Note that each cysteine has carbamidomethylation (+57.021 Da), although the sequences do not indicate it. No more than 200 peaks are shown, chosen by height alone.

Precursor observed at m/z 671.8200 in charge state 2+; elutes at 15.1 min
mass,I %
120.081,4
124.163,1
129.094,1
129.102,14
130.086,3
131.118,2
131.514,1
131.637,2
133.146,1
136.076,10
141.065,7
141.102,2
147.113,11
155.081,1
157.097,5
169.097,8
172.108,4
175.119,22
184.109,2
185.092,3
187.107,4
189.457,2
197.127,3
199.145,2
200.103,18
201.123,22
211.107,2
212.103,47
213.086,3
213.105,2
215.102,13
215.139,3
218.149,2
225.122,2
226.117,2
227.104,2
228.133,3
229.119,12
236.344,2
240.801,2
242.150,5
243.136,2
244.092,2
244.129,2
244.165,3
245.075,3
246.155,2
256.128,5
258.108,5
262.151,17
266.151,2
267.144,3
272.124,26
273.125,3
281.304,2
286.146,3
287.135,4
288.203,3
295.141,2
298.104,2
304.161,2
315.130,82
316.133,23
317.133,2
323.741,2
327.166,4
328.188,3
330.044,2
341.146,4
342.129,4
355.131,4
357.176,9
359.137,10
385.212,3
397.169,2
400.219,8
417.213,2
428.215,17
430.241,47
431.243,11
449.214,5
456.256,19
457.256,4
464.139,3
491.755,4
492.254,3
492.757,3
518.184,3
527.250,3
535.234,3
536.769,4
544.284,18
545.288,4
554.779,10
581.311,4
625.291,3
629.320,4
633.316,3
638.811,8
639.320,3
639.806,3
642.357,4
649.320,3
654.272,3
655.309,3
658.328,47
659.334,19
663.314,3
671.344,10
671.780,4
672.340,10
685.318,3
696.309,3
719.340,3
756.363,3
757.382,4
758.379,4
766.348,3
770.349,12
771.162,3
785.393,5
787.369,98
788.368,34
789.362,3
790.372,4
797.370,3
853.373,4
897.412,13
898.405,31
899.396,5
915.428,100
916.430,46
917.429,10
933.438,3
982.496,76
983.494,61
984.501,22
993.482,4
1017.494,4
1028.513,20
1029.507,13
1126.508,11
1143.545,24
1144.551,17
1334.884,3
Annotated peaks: y1+ at 175.119 | y2+ at 262.151 | y4+ at 430.241 | y5+ at 544.284 | y6+ at 658.328 | y7+ at 787.369 | y8+ at 915.428 | y9+ at 1028.513 | y10+ at 1143.545 | b2+ at 200.103 | b3+ at 315.130 | b4+ at 428.215 | b6+ at 685.318 | y7-NH3+ at 770.349 | y8-H2O+ at 897.412 | y8-NH3+ at 898.405 | y8-H2O++ at 449.214 | y10-NH3+ at 1126.508 | a2+ at 172.108 | a3+ at 287.135 | a4+ at 400.219 | parent-NH3++ at 663.314 | int PA-CO at 141.102 | int PA at 169.097 | int NP-CO at 184.109 | int VD-CO at 187.107 | int DL-CO at 201.123 | int NP at 212.103 | int VD at 215.102 | int DL at 229.119 | int LQ at 242.150 | int EN at 244.092 | int PAS at 256.128 | int QE at 258.108 | int VDL at 328.188 | int DLQ at 357.176 | int NP M+1 at 213.105 | b3+ M+1 at 316.133 | b3+ M+2 at 317.133 | y4+ M+1 at 431.243 | y5+ M+1 at 545.288 | y6+ M+1 at 659.334 | y7+ M+1 at 788.368 | y8+ M+1 at 916.430 | y8+ M+2 at 917.429 | y10+ M+1 at 1144.551
Peptide matches:
#1 (carb)-GVDLQENNPASR (0.99)
Formula: C53H87N19O22
Precursor mass error: -1.4 ppm
Share of listed intensity explained: 62%
Organism: Homo sapiens
Measured neutral mass: 1341.625 Da
Stretches of unproven order: G1-V2, P9-A10

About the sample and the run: Sample origin: Homo sapiens. Recorded for this sample: run type: fraction series; strain: HEK293; material: cells; fraction: 03. Digestion of the proteins employed trypsin. Fragmentation technique: HCD.